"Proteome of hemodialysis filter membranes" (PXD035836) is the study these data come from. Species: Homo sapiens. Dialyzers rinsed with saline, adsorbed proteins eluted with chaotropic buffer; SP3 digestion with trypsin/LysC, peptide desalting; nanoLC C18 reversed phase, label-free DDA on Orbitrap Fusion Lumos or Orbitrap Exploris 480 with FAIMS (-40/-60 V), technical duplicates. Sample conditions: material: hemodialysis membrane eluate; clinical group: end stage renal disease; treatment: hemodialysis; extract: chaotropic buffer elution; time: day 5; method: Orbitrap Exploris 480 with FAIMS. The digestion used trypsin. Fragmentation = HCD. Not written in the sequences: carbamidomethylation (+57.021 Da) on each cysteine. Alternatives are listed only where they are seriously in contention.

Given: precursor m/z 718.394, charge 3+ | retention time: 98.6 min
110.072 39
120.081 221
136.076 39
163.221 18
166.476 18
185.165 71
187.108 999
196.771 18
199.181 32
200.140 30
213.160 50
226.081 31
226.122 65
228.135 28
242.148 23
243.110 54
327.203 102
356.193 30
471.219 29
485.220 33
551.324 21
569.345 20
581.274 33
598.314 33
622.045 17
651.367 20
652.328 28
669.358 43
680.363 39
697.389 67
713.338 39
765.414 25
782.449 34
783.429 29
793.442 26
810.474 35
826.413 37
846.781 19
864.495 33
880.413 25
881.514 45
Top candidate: LVNLQELALNQNQLDFLPA
Posterior probability: 0.90
Molecular formula: C97H157N25O30
Theoretical neutral mass: 2152.1528 Da
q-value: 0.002
Protein: Platelet glycoprotein V (GP5, P40197)
Species: Homo sapiens
Residues the ladder does not order: L1-V2, L4-E6, L9-L17, P18-A19
Fragment assignments:
120.081 F immonium
185.165 a2
187.108 y2
200.140 internal NL-28
213.160 b2
228.135 internal NL
242.148 internal LQ
243.110 internal NQ
327.203 b3
356.193 internal NLQ
471.219 internal NQLD
551.324 b5-17
680.363 b6-17
697.389 b6
793.442 b7-17
810.474 b7
881.514 b8